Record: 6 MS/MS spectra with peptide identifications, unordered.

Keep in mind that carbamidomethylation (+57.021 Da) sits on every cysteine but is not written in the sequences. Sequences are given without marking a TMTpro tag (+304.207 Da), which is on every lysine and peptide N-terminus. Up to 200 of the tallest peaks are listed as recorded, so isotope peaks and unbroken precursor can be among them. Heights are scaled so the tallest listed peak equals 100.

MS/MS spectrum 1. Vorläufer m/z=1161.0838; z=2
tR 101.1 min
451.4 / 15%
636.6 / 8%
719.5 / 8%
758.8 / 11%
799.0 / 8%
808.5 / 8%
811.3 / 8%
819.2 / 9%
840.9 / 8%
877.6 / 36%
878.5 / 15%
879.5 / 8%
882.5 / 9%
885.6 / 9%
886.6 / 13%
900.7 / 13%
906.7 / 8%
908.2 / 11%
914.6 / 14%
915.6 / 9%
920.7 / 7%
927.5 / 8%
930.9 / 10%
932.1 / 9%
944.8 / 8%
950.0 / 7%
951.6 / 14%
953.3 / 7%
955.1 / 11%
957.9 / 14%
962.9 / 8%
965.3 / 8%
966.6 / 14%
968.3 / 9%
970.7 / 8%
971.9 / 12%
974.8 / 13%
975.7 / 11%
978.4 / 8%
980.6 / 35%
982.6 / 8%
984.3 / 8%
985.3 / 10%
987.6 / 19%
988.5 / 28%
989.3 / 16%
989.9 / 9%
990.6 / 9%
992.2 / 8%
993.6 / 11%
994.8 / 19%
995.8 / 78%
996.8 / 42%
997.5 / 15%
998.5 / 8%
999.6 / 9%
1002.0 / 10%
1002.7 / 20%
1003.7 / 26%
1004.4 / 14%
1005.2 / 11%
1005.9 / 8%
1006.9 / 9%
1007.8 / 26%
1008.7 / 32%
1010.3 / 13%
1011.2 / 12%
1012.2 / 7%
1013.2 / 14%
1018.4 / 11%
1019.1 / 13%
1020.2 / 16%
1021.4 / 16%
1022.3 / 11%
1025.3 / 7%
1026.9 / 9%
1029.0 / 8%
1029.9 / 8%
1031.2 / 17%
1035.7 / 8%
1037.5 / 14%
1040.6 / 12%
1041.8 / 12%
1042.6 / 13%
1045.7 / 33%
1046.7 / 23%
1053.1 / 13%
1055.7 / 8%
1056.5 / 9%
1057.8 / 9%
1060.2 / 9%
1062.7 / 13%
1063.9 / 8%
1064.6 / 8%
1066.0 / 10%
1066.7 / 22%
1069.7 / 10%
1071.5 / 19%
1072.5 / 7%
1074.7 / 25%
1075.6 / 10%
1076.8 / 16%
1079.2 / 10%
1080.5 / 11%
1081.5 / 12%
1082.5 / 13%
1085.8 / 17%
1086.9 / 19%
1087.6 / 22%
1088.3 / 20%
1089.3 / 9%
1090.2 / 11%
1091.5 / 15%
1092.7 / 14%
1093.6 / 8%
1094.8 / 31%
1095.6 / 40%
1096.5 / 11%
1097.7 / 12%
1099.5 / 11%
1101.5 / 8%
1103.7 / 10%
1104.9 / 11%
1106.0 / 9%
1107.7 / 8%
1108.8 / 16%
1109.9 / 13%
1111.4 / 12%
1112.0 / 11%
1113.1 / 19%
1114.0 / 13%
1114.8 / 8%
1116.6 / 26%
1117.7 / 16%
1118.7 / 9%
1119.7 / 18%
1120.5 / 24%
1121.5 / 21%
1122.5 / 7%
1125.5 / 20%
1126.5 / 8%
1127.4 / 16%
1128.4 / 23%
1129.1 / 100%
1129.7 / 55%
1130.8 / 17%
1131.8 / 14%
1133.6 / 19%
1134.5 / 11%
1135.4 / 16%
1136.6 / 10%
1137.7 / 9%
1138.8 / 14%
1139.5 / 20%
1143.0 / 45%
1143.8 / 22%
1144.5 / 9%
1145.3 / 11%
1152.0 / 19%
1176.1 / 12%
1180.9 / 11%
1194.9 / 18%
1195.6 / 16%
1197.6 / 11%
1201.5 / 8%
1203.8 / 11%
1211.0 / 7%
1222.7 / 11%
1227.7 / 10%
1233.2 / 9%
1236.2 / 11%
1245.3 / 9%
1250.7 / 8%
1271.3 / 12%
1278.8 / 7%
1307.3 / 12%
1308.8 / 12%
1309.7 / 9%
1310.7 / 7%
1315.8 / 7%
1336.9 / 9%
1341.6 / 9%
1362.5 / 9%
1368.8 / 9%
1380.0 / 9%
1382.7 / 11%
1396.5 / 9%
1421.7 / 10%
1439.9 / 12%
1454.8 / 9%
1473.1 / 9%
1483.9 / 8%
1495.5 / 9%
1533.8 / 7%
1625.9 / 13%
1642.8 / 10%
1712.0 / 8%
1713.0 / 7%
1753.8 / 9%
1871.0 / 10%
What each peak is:
m/z 451.4: y1
m/z 808.5: y4
m/z 980.6: y6
m/z 1222.7: y8
m/z 1382.7: y9
m/z 1439.9: y10
m/z 1625.9: y12
m/z 882.5: b5
m/z 1099.5: b7
m/z 1341.6: b9
m/z 1642.8: b12
m/z 1871.0: b14
m/z 1081.5: b7-H2O
m/z 1753.8: b13-H2O
m/z 1152.0: prec-H2O++
Rank 1: M(+15.99)EDSVGCLETAEEVK
Reliability: high
Elemental formula: C84[13C]14H163N19[15N]4O36S2
Theoretical neutral mass: 2320.1424 Da
Intensity explained: 7%
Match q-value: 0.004
From protein: Myosin-9 (MYH9, P35579)
Location: 1373-1387
Order taken from the database: M1-D3, S4-V5, L8-E9, T10-A11, E13-V14

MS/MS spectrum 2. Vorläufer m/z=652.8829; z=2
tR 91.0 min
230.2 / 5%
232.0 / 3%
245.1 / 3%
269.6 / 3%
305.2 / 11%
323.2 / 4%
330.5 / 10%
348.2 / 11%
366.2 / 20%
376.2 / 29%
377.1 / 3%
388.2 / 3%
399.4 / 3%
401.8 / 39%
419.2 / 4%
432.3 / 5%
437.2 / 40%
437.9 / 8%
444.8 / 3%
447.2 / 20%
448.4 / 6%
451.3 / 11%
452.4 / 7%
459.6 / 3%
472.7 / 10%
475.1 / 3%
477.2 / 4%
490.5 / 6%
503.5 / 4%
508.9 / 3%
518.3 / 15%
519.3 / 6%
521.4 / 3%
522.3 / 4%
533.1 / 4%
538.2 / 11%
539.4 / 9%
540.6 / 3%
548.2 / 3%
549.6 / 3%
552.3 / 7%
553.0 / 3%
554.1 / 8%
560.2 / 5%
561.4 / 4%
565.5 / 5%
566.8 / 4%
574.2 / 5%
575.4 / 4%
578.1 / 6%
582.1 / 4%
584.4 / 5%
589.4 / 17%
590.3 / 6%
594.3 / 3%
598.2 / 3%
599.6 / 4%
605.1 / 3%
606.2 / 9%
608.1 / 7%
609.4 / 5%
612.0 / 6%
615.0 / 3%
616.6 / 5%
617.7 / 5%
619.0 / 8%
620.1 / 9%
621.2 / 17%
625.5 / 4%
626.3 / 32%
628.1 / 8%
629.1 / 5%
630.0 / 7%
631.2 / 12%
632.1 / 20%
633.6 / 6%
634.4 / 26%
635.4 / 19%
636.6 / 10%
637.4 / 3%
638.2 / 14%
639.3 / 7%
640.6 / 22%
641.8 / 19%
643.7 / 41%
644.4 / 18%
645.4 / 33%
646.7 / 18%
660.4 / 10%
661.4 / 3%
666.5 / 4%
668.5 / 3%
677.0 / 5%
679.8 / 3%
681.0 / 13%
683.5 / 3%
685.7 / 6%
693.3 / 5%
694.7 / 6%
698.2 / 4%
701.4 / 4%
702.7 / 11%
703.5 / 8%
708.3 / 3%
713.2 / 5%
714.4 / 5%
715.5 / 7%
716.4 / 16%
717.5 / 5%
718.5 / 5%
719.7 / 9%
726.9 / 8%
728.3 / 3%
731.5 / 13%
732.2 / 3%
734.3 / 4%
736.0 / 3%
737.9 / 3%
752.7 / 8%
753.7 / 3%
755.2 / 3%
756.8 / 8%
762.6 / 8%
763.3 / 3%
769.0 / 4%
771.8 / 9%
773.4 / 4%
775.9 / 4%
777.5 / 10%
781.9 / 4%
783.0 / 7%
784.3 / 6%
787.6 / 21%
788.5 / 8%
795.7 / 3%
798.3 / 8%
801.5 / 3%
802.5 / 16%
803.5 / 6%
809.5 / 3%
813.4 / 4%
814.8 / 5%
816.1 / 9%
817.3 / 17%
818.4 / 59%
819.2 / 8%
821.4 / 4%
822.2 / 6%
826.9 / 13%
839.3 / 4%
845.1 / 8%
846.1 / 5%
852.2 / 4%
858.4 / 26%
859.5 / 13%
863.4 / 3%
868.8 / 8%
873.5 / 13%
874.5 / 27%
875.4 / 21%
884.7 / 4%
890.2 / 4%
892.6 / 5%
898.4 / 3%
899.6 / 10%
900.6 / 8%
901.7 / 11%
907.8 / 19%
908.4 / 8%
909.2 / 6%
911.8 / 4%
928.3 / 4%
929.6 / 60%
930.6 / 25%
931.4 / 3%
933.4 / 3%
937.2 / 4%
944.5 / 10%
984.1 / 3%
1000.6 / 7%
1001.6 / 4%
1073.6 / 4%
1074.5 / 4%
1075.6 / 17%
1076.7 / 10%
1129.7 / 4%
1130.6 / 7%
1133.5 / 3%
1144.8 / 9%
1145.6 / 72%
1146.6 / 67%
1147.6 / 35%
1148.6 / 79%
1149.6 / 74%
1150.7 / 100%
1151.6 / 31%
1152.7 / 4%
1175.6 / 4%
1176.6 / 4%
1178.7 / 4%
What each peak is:
m/z 432.3: y4
m/z 645.4: y7
m/z 716.4: y8
m/z 787.6: y9
m/z 858.4: y10
m/z 929.6: y11
m/z 376.2: b1
m/z 447.2: b2
m/z 518.3: b3
m/z 589.4: b4
m/z 660.4: b5
m/z 731.5: b6
m/z 802.5: b7
m/z 873.5: b8
m/z 944.5: b9
m/z 1130.6: b11
m/z 348.2: a1
m/z 643.7: prec-H2O++
m/z 377.1: b1 isotope
m/z 519.3: b3 isotope
m/z 590.3: b4 isotope
m/z 661.4: b5 isotope
m/z 717.5: y8 isotope
m/z 788.5: y9 isotope
m/z 803.5: b7 isotope
m/z 859.5: y10 isotope
m/z 930.6: y11 isotope
Rank 1: AAAAAAAAAVSR
Reliability: very high
Elemental formula: C49[13C]7H98N16[15N]2O17
Theoretical neutral mass: 1303.7533 Da
Intensity explained: 20%
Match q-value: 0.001
From protein: E3 ubiquitin-protein ligase ZFP91 (ZFP91, Q96JP5)
Location: 59-70
Order taken from the database: V10-S11

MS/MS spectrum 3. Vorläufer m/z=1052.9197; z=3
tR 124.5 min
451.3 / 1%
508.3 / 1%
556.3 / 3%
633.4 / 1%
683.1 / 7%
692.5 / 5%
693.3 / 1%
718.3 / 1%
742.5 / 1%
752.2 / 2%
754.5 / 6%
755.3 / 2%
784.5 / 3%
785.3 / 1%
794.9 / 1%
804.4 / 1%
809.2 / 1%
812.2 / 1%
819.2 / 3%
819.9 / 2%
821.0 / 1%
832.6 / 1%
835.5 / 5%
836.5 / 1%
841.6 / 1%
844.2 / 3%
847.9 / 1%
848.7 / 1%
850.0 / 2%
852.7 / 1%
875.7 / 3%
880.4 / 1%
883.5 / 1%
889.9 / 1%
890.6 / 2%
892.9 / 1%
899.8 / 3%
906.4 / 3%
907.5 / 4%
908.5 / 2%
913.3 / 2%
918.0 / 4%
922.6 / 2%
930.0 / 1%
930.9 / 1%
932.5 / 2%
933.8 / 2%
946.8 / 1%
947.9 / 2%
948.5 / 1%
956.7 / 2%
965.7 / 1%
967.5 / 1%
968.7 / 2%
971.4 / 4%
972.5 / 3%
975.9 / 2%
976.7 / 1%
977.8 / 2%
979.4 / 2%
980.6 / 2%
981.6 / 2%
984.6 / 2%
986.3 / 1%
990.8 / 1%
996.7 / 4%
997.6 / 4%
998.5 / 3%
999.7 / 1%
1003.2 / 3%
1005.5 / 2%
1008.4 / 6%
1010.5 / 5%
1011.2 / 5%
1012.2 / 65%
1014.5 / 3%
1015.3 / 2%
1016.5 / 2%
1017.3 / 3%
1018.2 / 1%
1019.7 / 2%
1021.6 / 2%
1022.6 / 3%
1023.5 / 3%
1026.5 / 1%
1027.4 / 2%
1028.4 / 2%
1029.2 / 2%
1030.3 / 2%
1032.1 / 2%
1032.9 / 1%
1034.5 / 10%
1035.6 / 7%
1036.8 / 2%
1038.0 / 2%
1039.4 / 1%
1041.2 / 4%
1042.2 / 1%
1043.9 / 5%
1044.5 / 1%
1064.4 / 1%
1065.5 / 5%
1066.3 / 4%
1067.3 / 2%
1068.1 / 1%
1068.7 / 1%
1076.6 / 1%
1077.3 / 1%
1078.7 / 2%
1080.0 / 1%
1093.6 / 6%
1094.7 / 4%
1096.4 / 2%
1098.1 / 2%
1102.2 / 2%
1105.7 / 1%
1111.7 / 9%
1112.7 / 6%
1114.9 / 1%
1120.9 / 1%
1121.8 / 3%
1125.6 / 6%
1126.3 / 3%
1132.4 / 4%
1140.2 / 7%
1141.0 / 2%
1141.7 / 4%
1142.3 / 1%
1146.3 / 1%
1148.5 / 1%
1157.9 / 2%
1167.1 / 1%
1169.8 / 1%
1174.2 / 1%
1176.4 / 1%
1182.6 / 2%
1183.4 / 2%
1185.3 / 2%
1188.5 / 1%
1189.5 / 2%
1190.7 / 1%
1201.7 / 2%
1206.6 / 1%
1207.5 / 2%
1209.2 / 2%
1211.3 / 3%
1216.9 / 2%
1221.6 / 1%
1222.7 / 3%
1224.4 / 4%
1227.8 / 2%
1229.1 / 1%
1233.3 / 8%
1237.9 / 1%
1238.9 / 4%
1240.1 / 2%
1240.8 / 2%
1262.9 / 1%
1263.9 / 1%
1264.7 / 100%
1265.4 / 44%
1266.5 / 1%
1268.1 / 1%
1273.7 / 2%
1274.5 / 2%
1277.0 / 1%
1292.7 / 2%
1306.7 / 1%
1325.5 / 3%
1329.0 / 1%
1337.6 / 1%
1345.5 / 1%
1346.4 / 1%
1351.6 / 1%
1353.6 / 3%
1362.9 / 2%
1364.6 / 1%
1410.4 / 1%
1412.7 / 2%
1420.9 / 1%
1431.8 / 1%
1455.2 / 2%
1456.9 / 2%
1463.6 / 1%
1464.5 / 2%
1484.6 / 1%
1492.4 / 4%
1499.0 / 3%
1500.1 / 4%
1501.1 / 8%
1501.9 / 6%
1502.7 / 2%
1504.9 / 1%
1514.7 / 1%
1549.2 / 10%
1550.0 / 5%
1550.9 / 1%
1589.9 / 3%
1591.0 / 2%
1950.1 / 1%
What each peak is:
m/z 692.5: y4
m/z 907.5: y6
m/z 1022.6: y7
m/z 984.6: y13++
m/z 1041.2: y14++
m/z 1141.7: y17++
m/z 875.7: b5
m/z 1589.9: b13
m/z 1125.6: b16++
m/z 1182.6: b17++
m/z 1233.3: b18++
m/z 908.5: y6 isotope
m/z 1591.0: b13 isotope
Rank 1: QLSLEGSGLGVEDLKDNTPSGK
Reliability: high
Elemental formula: C118[13C]21H233N29[15N]6O46
Theoretical neutral mass: 3155.7496 Da
Intensity explained: 7%
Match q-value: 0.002
From protein: Synergin gamma (SYNRG, Q9UMZ2)
Location: 750-771
Order taken from the database: Q1-E5, G6-G8, G10-D13, L14-K15, P19-K22

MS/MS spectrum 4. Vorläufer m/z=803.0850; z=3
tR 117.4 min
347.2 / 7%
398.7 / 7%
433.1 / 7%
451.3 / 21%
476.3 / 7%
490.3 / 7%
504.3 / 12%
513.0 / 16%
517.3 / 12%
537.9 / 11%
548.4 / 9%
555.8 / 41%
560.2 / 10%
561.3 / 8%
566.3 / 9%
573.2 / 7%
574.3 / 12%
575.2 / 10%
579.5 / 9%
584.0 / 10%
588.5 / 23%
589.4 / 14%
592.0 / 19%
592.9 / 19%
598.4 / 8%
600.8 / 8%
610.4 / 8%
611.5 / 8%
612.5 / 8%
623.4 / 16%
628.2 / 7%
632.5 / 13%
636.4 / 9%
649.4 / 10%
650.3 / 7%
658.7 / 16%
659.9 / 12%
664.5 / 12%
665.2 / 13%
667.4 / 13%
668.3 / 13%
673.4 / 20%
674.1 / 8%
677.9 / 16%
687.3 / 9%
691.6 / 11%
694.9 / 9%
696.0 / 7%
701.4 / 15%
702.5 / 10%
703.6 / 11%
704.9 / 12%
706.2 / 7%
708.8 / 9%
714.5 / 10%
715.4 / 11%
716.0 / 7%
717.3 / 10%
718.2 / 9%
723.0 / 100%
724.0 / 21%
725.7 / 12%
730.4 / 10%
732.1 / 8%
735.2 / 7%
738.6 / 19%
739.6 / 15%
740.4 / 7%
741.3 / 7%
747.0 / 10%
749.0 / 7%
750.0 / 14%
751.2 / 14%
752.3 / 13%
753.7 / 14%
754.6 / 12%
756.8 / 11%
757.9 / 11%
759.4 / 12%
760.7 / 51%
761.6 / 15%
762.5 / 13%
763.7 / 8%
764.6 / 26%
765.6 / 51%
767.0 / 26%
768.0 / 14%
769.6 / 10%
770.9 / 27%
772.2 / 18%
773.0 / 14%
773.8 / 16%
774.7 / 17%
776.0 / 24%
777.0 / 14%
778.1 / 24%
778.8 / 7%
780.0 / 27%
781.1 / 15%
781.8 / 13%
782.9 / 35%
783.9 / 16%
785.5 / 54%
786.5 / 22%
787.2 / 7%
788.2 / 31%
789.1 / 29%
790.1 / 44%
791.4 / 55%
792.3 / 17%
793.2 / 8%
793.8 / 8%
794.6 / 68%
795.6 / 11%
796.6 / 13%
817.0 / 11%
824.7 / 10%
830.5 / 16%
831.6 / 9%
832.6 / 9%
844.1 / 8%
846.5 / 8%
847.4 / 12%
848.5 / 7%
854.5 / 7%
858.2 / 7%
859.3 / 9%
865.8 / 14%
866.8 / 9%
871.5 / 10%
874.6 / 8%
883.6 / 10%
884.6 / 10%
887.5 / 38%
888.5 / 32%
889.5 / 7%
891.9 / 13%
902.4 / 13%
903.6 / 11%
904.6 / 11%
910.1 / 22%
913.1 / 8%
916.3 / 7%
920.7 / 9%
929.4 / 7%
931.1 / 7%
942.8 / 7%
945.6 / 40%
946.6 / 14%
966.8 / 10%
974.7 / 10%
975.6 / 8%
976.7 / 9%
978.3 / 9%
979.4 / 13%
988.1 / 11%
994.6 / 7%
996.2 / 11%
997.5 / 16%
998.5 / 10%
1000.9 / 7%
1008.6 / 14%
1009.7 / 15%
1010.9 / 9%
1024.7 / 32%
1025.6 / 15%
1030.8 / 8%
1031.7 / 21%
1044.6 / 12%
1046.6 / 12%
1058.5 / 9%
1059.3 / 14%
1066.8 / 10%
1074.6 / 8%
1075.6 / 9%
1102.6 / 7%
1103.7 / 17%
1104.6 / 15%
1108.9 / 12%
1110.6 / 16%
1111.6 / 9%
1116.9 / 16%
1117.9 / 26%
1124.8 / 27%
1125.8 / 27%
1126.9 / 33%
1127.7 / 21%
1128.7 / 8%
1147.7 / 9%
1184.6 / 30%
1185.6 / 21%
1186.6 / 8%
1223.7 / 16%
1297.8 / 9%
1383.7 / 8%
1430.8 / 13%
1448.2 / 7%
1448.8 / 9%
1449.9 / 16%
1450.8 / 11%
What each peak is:
m/z 347.2: y3
m/z 717.3: y6
m/z 830.5: y7
m/z 887.5: y8
m/z 1024.7: y9
m/z 513.0: y9++
m/z 1184.6: y10
m/z 1297.8: y11
m/z 988.1: y17++
m/z 504.3: b2
m/z 667.4: b3
m/z 796.6: b4
m/z 883.6: b5
m/z 997.5: b6
m/z 1110.6: b7
m/z 555.8: b7++
m/z 1223.7: b8
m/z 1383.7: b9
m/z 760.7: b10++
m/z 910.1: b13++
m/z 966.8: b14++
m/z 1066.8: b16++
m/z 649.4: y11++ or b3-H2O
m/z 831.6: y7 isotope
m/z 998.5: b6 isotope
m/z 1025.6: y9 isotope
m/z 1111.6: b7 isotope
m/z 1185.6: y10 isotope
Rank 1: QAYESNLICHGLQLEATR
Reliability: very high
Elemental formula: C97[13C]7H168N28[15N]2O33S
Theoretical neutral mass: 2406.2286 Da
Intensity explained: 16%
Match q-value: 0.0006
From protein: Anoctamin-6 (ANO6, Q4KMQ2)
Location: 97-114
Order taken from the database: T17-R18

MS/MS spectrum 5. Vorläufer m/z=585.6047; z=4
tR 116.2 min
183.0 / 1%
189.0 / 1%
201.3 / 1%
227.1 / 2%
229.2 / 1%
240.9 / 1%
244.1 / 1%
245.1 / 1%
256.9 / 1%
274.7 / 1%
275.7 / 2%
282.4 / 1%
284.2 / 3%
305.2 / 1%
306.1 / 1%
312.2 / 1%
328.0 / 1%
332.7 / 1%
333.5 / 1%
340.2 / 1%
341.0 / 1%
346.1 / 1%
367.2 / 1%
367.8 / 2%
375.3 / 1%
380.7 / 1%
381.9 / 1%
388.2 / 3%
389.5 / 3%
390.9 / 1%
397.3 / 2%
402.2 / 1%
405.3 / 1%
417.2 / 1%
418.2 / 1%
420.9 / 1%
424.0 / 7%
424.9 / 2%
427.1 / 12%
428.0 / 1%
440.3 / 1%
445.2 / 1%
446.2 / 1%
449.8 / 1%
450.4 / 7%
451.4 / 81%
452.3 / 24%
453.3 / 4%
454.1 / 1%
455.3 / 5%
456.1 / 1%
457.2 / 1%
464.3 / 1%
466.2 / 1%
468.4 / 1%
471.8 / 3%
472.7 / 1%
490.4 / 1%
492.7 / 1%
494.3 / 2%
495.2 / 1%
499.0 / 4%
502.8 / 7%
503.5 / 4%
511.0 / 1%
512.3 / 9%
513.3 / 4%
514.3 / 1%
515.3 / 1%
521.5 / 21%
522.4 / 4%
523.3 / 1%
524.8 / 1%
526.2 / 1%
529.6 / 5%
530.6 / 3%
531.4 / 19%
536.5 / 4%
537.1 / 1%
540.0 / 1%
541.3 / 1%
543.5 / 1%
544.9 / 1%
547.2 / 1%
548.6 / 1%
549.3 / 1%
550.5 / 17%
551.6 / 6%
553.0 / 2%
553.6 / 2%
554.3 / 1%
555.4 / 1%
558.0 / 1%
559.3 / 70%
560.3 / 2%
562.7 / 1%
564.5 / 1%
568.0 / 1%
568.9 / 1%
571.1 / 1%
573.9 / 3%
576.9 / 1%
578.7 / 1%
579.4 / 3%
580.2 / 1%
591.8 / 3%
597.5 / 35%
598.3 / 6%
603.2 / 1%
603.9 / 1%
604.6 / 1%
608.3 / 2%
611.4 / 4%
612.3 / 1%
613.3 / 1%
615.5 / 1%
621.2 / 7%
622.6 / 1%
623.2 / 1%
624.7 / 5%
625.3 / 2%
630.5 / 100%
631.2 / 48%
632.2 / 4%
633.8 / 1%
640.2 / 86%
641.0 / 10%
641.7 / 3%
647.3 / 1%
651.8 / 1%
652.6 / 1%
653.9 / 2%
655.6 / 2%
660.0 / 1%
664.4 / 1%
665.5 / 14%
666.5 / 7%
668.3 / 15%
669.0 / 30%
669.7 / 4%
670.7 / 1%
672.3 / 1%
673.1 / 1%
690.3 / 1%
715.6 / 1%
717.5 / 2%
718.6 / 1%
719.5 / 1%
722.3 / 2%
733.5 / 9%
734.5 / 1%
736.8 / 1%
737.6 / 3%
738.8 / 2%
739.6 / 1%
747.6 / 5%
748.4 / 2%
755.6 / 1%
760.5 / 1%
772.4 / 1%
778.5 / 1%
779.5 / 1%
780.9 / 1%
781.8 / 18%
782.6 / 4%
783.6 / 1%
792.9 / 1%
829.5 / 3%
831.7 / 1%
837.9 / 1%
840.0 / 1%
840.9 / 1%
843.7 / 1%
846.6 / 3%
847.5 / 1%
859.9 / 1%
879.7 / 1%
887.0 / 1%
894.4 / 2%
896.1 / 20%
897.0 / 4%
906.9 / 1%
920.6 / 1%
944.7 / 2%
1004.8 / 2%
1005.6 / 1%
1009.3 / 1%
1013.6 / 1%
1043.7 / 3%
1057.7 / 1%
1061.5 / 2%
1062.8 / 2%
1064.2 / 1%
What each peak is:
m/z 451.4: y1
m/z 550.5: y2
m/z 665.5: y3
m/z 531.4: y7++
m/z 747.6: y8++
m/z 733.5: b4
m/z 846.6: b5
m/z 640.2: b6++
m/z 668.3: b7++
m/z 781.8: b9++
m/z 631.2: b6-H2O++
m/z 452.3: y1 isotope
m/z 551.6: y2 isotope
m/z 666.5: y3 isotope
m/z 734.5: b4 isotope
m/z 847.5: b5 isotope
Rank 1: LEGELKGPELDVK
Reliability: very high
Elemental formula: C87[13C]21H182N18[15N]6O31
Theoretical neutral mass: 2338.3929 Da
Intensity explained: 39%
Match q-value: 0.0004
From protein: Neuroblast differentiation-associated protein AHNAK (AHNAK, Q09666)
Location: 2337-2349
Order taken from the database: L1-E4, P8-E9

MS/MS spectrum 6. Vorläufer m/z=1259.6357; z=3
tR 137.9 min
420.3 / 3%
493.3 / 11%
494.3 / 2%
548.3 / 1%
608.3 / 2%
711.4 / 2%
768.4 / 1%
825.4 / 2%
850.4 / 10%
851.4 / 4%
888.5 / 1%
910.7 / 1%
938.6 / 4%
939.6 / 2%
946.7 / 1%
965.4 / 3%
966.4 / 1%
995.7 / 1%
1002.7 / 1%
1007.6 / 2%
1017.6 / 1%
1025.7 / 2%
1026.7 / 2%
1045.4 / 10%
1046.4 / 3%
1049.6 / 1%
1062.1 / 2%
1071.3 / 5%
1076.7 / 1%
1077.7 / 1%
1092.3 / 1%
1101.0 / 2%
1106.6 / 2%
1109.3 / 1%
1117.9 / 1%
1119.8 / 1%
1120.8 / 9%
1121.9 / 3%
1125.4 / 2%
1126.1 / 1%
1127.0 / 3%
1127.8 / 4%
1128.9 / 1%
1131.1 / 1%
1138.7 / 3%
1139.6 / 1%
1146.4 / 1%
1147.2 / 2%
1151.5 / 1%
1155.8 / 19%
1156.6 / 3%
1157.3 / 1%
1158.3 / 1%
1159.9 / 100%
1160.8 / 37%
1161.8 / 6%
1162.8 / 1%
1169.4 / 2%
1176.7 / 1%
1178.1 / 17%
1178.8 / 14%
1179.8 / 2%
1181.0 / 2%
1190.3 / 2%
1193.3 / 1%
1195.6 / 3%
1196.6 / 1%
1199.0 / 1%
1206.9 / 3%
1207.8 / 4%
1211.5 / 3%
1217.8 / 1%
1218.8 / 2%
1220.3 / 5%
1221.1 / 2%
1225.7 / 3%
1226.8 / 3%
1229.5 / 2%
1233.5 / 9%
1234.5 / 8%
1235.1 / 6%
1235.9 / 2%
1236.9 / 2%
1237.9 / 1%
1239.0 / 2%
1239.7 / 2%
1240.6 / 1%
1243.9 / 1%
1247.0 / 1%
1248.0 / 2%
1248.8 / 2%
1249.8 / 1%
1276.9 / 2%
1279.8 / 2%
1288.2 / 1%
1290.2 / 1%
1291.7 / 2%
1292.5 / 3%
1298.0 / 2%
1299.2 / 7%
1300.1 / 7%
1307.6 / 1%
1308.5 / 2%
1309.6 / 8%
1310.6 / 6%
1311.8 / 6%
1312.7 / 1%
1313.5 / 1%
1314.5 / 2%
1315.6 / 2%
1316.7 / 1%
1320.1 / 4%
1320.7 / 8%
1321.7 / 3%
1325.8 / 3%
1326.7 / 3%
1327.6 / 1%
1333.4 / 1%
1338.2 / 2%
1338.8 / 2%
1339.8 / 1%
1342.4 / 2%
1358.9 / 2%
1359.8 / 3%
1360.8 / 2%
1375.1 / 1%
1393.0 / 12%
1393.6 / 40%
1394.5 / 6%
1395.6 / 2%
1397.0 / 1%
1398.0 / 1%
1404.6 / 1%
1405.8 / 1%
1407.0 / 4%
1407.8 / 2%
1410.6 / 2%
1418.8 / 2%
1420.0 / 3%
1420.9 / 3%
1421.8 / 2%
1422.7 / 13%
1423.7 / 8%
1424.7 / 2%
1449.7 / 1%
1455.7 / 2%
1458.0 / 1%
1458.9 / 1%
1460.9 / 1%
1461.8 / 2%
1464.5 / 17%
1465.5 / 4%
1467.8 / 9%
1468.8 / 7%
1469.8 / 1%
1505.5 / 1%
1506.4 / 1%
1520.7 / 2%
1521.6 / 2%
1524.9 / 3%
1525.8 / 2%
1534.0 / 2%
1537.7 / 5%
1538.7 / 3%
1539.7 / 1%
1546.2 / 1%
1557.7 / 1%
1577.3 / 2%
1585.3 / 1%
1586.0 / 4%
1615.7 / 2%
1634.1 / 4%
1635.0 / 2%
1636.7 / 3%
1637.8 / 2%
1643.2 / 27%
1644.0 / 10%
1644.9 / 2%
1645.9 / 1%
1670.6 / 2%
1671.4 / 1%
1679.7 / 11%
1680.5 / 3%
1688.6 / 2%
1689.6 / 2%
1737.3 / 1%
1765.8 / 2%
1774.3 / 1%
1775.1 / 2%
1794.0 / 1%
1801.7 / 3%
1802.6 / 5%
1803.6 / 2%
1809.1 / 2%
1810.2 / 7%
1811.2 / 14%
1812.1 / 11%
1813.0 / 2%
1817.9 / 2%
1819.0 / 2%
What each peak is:
m/z 493.3: y4
m/z 608.3: y5
m/z 850.4: y7
m/z 965.4: y8
m/z 1195.6: y10
m/z 1309.6: y11
m/z 1422.7: y12
m/z 1537.7: y13
m/z 1636.7: y14
m/z 1127.0: y17++
m/z 1155.8: y18++
m/z 1220.3: y19++
m/z 1534.0: y26++
m/z 1679.7: y29++
m/z 420.3: b1
m/z 711.4: b4
m/z 825.4: b6
m/z 938.6: b7
m/z 1025.7: b8
m/z 1138.7: b9
m/z 1467.8: b12
m/z 1524.9: b13
m/z 1120.8: b17++
m/z 1178.1: b18++
m/z 1407.0: b22++
m/z 1464.5: b23++
m/z 1643.2: b26++
m/z 494.3: y4 isotope
m/z 851.4: y7 isotope
m/z 939.6: b7 isotope
m/z 966.4: y8 isotope
m/z 1026.7: b8 isotope
m/z 1139.6: b9 isotope
m/z 1196.6: y10 isotope
m/z 1310.6: y11 isotope
m/z 1423.7: y12 isotope
m/z 1468.8: b12 isotope
m/z 1525.8: b13 isotope
m/z 1538.7: y13 isotope
m/z 1637.8: y14 isotope
Rank 1: DAGYGGLSLSIEGPSKVDINTEDLEDGTCR
Reliability: very high
Elemental formula: C147[13C]14H260N38[15N]4O59S
Theoretical neutral mass: 3775.8708 Da
Intensity explained: 29%
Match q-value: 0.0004
From protein: Filamin-A (FLNA, P21333)
Location: 2074-2103
Order taken from the database: A2-Y4, S10-I11, P14-K16, T21-E22, L24-E25, G27-R30

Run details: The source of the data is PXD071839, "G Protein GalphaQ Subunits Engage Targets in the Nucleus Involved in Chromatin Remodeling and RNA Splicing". Organism: Homo sapiens. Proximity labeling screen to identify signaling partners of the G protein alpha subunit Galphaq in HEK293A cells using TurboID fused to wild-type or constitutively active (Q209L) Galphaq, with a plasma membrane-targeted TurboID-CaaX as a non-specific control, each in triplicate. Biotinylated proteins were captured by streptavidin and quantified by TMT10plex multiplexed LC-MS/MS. Conditions of this sample: strain: HEK293A; material: cells; extract: streptavidin pulldown of biotinylated proteins; multiplexed conditions: Galphaq(Q209L)-TurboID, Galphaq(wild type)-TurboID, TurboID-CaaX control. Digestion was done with trypsin. Run on Orbitrap Fusion, fragmented with CID. Fragment masses are of low resolution, good to about 0.5 m/z.